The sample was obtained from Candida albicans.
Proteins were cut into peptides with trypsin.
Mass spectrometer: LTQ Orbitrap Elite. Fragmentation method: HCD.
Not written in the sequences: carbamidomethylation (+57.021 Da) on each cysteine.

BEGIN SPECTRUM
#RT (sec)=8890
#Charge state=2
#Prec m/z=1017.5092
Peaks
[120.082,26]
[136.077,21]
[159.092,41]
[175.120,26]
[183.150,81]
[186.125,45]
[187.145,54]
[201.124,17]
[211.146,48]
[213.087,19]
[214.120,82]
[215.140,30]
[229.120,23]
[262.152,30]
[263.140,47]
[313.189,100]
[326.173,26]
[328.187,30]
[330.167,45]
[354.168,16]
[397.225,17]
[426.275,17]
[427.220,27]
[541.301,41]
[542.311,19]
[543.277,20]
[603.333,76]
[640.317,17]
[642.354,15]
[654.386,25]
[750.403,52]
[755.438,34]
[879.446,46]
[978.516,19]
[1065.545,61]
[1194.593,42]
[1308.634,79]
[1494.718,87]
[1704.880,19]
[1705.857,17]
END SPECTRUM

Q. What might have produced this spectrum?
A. TLDPIWNESVEFPMISR
Probability correct: 99%
Could also be: n/a

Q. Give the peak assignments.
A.
| m/z | ion |
|---|---|
| 175.120 | y1 +R |
| 262.152 | y2 +S |
| 603.333 | y5 +PMI |
| 750.403 | y6 +F |
| 879.446 | y7 +E |
| 978.516 | y8 +V |
| 1065.545 | y9 +S |
| 1194.593 | y10 +E |
| 1308.634 | y11 +N |
| 1494.718 | y12 +W |
| 215.140 | b2 +TL |
| 330.167 | b3 +D |
| 427.220 | b4 +P |
| 187.145 | a2 |
| 183.150 | internal PI-CO |
| 201.124 | internal IS |
| 211.146 | internal PI |
| 213.087 | internal DP |
| 229.120 | internal LD |
| 326.173 | internal LDP |
| 397.225 | internal PIW |
| 640.317 | internal PIWNE |
| 120.082 | Imm-F |
| 159.092 | Imm-W |

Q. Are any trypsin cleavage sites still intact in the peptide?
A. None.